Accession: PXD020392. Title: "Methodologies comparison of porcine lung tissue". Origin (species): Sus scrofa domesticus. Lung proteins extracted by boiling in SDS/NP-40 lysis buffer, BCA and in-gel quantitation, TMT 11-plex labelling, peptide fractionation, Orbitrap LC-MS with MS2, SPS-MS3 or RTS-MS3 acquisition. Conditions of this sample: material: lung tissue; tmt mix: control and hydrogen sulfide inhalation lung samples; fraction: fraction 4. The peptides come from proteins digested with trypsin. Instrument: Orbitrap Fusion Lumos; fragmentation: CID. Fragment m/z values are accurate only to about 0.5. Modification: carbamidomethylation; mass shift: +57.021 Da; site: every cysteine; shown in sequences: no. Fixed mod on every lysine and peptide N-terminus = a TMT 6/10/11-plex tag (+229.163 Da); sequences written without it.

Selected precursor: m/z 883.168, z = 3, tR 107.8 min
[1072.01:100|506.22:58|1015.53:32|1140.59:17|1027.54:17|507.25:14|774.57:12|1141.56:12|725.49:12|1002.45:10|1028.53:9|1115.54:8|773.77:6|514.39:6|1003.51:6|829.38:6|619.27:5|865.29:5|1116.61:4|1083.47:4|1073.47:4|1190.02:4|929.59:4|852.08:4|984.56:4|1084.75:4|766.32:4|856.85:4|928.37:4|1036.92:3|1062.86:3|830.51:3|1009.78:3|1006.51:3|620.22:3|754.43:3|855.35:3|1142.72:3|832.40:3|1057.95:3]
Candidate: ESGQVVVVLPLTITTDFIPSFR
Reliability: 90%
Runners-up: n/a
Mods: only the fixed ones | Molecular formula: C120[13C]4H200N27[15N]O35 | Calculated mass: 2646.4835 Da | Intensity explained: 69% | Stretches of unproven order: E1-V6, P10-I13, T14-D16, P19-R22
Ions assigned: b18++ = 1072.01, y4 = 506.22, b17++ = 1015.53, b9 = 1140.59, b8 = 1027.54, y4 isotope = 507.25, b9 isotope = 1141.56, b8 isotope = 1028.53, b6 = 829.38, y5 = 619.27, y9 = 1083.47, y6 = 766.32, b7 = 928.37, b6 isotope = 830.51, y13++ = 754.43